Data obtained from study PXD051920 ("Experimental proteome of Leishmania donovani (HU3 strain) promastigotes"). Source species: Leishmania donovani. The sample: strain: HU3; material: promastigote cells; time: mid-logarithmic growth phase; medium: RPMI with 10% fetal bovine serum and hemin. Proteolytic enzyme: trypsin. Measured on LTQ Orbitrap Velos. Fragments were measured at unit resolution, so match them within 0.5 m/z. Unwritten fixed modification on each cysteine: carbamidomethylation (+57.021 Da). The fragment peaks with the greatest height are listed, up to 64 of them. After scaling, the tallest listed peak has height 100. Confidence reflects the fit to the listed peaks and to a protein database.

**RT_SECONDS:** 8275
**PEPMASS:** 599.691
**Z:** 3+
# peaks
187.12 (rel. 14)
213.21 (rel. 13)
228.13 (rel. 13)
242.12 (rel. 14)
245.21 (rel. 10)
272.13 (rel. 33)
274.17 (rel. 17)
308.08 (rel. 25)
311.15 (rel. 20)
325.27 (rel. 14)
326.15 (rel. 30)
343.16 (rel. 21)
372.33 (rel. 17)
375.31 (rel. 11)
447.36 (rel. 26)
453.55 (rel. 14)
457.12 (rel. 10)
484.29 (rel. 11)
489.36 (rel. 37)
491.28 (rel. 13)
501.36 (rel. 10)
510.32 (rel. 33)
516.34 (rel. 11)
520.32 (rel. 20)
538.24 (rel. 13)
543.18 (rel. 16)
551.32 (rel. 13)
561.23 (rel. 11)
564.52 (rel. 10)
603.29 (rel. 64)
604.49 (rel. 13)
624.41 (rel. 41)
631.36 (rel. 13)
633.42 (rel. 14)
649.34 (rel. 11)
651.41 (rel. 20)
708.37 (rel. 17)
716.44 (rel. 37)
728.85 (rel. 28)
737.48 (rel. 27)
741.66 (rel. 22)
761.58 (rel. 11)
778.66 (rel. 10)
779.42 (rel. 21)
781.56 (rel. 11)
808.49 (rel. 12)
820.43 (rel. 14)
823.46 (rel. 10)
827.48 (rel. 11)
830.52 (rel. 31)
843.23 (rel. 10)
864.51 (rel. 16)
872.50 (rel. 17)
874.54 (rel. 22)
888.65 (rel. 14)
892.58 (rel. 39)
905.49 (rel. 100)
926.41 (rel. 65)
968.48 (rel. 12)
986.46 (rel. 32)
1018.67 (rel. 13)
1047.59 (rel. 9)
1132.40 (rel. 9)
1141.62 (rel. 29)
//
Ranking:
* IQSIHSLLPALNHVVR (very high, 99%)
Modifications: none | Chemical formula: C81H137N25O21 | Theoretical neutral mass: 1796.0421 Da | Intensity explained: 32% | Cleavages seen: 9 of 15 | Measured neutral mass: 1796.051 Da | Order not shown by the fragments: I1-Q2, S3-L7, V15-R16
Peak annotations: 187.12 (y(3) 2+) | 242.12 (b(2)) | 274.17 (y(2)) | 311.15 (b(3)-H2O) | 453.55 (y(8) 2+) | 510.32 (y(4)) | 551.32 (a(5)) | 624.41 (y(5)) | 649.34 (b(6)-NH3) | 737.48 (y(6)) | 778.66 (y(14) 2+) | 779.42 (b(7)) | 808.49 (y(7)) | 874.54 (b(8)-H2O) | 892.58 (b(8)) | 905.49 (y(8)) | 1018.67 (y(9))